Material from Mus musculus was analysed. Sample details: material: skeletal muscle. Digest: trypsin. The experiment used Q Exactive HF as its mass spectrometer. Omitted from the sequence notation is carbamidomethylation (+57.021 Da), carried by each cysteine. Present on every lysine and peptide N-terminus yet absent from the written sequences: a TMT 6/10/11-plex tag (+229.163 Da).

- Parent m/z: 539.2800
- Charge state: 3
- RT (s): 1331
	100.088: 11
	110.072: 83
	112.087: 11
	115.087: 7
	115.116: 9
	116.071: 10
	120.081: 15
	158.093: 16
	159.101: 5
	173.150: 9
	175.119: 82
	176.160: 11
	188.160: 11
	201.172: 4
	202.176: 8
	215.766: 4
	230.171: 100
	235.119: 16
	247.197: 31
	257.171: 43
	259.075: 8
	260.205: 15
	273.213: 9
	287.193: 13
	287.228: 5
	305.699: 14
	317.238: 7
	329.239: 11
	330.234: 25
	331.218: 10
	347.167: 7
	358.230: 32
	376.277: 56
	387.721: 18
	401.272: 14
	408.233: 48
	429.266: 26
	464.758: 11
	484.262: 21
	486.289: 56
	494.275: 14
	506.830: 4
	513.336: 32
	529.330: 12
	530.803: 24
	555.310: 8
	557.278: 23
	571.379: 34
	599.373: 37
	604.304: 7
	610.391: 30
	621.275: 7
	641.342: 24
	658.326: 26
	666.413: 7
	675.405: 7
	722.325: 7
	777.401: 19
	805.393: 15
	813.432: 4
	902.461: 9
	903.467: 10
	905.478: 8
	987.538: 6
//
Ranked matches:
1. EM[Oxidation]DTFHPHK	fairly high
Chemical formula: C66[13C]8H112N16[15N]2O20S; Precursor error: -3.0 ppm; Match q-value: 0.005; Order taken from the database: E1-D3, F5-H6
Labelled peaks: y1 = 376.277; y2 = 513.336; y2(2+) = 257.171; y3 = 610.391; y3(2+) = 305.699; b3 = 621.275; b4 = 722.325; b3-CH4SO = 557.278; b4-CH4SO = 658.326; b5-CH4SO = 805.393; a1 = 331.218; imm H = 110.072; imm F = 120.081; intact tag = 230.171